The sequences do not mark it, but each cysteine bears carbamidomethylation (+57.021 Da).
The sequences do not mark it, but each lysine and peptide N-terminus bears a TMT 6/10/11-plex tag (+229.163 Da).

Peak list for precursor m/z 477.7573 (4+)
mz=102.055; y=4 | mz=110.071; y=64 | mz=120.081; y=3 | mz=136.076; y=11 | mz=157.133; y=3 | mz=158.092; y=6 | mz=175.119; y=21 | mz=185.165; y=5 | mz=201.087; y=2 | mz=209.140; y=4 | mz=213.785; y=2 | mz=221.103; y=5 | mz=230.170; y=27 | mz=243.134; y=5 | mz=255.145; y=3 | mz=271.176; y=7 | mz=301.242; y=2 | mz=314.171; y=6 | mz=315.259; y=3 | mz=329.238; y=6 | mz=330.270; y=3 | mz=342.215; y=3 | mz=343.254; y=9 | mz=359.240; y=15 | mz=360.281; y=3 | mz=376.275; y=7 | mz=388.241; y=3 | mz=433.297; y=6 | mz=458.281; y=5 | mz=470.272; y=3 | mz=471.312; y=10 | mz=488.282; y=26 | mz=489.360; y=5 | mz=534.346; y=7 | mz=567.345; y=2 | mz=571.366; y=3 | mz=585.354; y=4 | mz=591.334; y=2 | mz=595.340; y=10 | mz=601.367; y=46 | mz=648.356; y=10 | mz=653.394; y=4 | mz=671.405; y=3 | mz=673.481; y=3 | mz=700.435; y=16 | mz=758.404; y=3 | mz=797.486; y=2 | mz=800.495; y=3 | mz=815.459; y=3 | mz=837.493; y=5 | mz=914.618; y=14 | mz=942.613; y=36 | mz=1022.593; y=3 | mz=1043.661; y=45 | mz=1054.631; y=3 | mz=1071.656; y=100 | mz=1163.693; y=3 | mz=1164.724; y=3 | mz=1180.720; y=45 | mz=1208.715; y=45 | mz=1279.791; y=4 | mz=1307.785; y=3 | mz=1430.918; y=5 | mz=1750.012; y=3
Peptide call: VFN(+0.98)GLSNMGSHTGK
Probability correct: 90%
Also possible: none in contention
Chemical formula: C77[13C]8H136N20[15N]2O25S | Residues the ladder does not order: F2-N3, L5-M8, G9-S10
Explained peaks: imm(H) 110.07, intact tag 230.17, b4+ 648.36, y1+ 376.28, y3+ 534.35, y2+ 433.30, b1+ 329.24, y4-H2O+ 653.39, imm(F) 120.08, y4+ 671.41, y6+ 815.46, b3+ 591.33, a1+ 301.24

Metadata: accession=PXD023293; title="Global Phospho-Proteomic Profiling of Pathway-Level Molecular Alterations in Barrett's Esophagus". Sampled organism(s): Homo sapiens. Pilot study mapping proteome and phosphoproteome changes in Barrett's esophagus lesions versus paired adjacent normal squamous tissue and biopsies from non-Barrett's patients. Two cohorts of ten biopsies each (discovery, deeply fractionated; validation, shallow) were TMT-multiplexed, with phosphopeptide enrichment. Experimental condition: material: esophageal biopsy; multiplexed: Barrett's esophagus, paired adjacent normal and non-Barrett's control biopsies. Proteolysis was carried out with trypsin. The instrument in this experiment was Q Exactive HF-X. Fragment m/z values are singly charged equivalents where a charge could be assigned, and as recorded otherwise.